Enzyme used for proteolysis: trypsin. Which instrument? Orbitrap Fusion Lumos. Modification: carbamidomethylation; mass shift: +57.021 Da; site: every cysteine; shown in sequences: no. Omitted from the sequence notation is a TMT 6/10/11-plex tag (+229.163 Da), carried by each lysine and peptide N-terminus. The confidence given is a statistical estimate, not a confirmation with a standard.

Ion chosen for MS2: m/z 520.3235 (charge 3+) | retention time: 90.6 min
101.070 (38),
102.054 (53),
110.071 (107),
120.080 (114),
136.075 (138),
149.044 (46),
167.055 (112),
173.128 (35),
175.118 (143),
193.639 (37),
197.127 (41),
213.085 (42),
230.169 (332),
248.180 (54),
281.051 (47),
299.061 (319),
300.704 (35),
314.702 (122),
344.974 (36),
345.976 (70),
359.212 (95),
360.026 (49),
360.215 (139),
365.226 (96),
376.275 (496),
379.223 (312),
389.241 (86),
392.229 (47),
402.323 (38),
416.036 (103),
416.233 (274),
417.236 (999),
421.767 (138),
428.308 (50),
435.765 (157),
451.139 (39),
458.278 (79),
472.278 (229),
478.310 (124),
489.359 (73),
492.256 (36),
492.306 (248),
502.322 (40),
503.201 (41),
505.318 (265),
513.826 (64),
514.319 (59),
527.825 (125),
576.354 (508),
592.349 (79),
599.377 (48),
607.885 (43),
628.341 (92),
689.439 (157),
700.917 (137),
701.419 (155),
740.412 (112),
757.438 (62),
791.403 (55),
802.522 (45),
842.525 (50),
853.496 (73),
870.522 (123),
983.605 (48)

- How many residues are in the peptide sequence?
  9 residues long.

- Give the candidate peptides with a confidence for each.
  RIEELLAEK, probability 99%

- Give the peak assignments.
  imm. E = 102.054, b(1) 2+ = 193.639, intact tag = 230.169, b(3) 2+ = 314.702, y(1) = 376.275, b(4) 2+ = 379.223, b(5) 2+ = 435.765, b(6) 2+ = 492.306, y(2) = 505.318, precursor-H2O 3+ = 514.319, b(7) 2+ = 527.825, y(3) = 576.354, b(8) 2+ = 592.349, y(4) = 689.439, b(4)-NH3 = 740.412, b(4) = 757.438, y(5) = 802.522, a(5) = 842.525, b(5)-NH3 = 853.496, b(5) = 870.522, b(6) = 983.605

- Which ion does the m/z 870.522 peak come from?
  The peak at m/z 870.522 is the ion b(5), which here means the first 5 residues (RIEEL), charge 1+.

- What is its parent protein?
  NEDD8-activating enzyme E1 catalytic subunit (UBA3, A0ABI7W578), residues 13 to 21.

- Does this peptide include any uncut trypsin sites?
  1, after R1.